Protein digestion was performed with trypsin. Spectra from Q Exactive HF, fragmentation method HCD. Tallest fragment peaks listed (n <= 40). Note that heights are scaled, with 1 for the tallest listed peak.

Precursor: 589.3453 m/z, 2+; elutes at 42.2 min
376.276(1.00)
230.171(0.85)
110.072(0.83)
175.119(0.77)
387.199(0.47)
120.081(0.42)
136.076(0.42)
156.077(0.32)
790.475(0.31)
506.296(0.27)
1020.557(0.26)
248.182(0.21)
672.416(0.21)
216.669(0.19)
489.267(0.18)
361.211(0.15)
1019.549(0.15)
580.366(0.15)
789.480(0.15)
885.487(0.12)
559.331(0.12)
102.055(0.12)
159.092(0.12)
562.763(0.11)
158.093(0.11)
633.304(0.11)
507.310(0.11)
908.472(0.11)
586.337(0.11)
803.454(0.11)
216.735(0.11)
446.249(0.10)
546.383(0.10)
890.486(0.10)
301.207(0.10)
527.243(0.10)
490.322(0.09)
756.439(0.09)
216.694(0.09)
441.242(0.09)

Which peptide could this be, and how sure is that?
1. [+229.1629]-SEILMSLR: confident, 99%

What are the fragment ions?
102.055 imm E
158.093 y1-NH3
175.119 y1
230.171 cleaved tag
446.249 b2
559.331 b3
672.416 b4
803.454 b5
890.486 b6

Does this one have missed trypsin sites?
No site was missed.

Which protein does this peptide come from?
HEAT repeat containing 5B (Heatr5b, A0ABK0LGW6), residues 162 to 169 (other genes whose proteins hold it: 1).